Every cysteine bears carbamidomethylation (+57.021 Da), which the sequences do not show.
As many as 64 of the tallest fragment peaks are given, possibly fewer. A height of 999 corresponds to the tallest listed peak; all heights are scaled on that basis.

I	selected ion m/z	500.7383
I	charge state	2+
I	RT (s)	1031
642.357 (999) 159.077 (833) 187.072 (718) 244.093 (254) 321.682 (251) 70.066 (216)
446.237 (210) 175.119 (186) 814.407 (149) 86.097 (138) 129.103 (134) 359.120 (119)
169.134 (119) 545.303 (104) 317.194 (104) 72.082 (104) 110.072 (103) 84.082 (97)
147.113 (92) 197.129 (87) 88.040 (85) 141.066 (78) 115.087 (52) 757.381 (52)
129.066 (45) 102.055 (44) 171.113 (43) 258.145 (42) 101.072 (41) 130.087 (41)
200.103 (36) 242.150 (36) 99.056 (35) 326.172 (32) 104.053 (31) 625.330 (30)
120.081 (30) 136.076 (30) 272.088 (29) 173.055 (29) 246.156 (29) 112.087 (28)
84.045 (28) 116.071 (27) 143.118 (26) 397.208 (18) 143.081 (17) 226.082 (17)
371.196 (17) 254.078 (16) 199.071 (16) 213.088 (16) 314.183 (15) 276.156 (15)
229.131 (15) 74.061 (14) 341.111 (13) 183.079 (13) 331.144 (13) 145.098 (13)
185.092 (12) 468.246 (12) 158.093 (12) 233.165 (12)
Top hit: DAGDPVEAAR (near certain)
Mods: none; Molecular formula: C40H65N13O17; Intensity explained: 81%; Neutral mass: 999.462 Da
Ion assignments:
70.07 → P immonium
72.08 → V immonium
84.05 → E-H2O immonium
88.04 → a1
101.07 → internal-AG-CO
102.06 → E immonium
112.09 → R-NH3 immonium
115.09 → internal-AA-CO
129.07 → internal-AG
143.08 → internal-AA
158.09 → y1-NH3
159.08 → a2
169.13 → internal-PV-CO
173.06 → internal-GD
175.12 → y1
185.09 → internal-DP-CO
187.07 → b2
197.13 → internal-PV
213.09 → internal-DP
226.08 → b3-H2O
229.13 → y2-NH3
244.09 → b3
246.16 → y2
317.19 → y3
321.68 → y6^2
326.17 → internal-PVE
341.11 → b4-H2O
359.12 → b4
371.20 → internal-VEAA
397.21 → internal-PVEA
446.24 → y4
468.25 → internal-PVEAA
545.30 → y5
625.33 → y6-NH3
642.36 → y6
757.38 → y7
814.41 → y8

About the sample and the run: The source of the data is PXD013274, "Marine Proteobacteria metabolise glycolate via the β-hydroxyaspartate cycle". The sample was sourced from Paracoccus denitrificans PD1222. Recorded for this sample: strain: PD1222; material: cells; time: mid-exponential phase; extract: SDS lysate, tryptic peptides (SP3). Protease: trypsin. What were the spectra measured on? Q Exactive.